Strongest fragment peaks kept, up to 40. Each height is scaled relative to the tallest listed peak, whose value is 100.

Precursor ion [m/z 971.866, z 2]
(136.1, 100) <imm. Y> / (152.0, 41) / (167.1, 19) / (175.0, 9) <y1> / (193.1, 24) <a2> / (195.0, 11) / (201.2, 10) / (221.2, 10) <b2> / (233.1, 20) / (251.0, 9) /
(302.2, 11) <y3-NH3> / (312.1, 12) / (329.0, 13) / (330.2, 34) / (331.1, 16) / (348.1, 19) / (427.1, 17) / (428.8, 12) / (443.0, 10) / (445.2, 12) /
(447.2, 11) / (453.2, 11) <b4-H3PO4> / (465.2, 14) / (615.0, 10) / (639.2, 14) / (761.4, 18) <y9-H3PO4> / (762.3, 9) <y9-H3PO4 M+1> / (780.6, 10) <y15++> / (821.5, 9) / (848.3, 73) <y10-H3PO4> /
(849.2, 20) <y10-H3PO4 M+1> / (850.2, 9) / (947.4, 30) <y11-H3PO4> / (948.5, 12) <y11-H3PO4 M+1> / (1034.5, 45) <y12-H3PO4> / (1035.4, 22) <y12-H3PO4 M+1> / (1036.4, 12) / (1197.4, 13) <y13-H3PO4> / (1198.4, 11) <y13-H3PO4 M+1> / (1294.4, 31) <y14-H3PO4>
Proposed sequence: GYYS(ph)PYSVSGSGS(ph)TAGSR
Confidence: 0.35
Other contenders: GYYS(ph)PYSVSGSGSTAGS(ph)R (confidence 0.25); GYYS(ph)PYSVSGSGST(ph)AGSR (confidence 0.20); GYYS(ph)PYSVSGS(ph)GSTAGSR (confidence 0.15)
The doubt is over which residue is modified.

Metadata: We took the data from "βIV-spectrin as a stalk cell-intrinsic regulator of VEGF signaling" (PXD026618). Source species: Mus musculus. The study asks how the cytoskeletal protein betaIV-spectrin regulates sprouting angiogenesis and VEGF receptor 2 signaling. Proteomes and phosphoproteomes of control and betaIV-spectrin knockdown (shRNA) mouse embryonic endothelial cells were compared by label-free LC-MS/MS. Sample conditions: material: endothelial cells; extract: phosphopeptide enrichment, TiO2. Measured on Orbitrap Fusion Lumos. The fragment scans are low resolution (about ±0.5 m/z).